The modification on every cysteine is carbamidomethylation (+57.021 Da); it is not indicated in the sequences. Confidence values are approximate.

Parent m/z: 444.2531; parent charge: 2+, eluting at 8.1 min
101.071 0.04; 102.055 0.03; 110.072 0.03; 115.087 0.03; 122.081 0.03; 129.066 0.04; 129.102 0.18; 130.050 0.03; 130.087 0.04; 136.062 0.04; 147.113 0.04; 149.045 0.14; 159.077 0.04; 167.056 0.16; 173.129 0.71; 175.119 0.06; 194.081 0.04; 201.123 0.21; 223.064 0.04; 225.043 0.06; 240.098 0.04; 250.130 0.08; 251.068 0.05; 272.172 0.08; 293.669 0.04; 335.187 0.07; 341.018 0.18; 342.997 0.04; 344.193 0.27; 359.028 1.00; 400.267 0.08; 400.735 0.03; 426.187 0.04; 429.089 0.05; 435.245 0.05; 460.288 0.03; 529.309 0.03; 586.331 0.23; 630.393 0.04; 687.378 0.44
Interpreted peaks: 175.119 -> y1 +R, 272.172 -> y2 +P, 400.267 -> y3 +K, 529.309 -> y4 +E, 586.331 -> y5 +G, 293.669 -> y5++, 687.378 -> y6 +T, 344.193 -> y6++, 400.735 -> y7++ +L, 201.123 -> b2 +SL, 335.187 -> y6-H2O++, 173.129 -> a2, 435.245 -> parent-H2O++, 159.077 -> TG internal, 102.055 -> imm E
Leading candidate: SLTGEKPR
Confidence: high
Alternatives: none found
Modified residues: none; Chemical formula: C37H66N12O13; Calculated monoisotopic mass: 886.4872 Da; Mass error: +5.0 ppm; Share of listed intensity explained: 49%; Residues whose order the peaks leave open: none

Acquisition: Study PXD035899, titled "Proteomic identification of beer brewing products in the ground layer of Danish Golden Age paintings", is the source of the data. The sample: material: painting ground layer (canvas). Enzymatic digestion was performed using trypsin. Spectra were acquired by HCD fragmentation; the instrument was Q Exactive HF.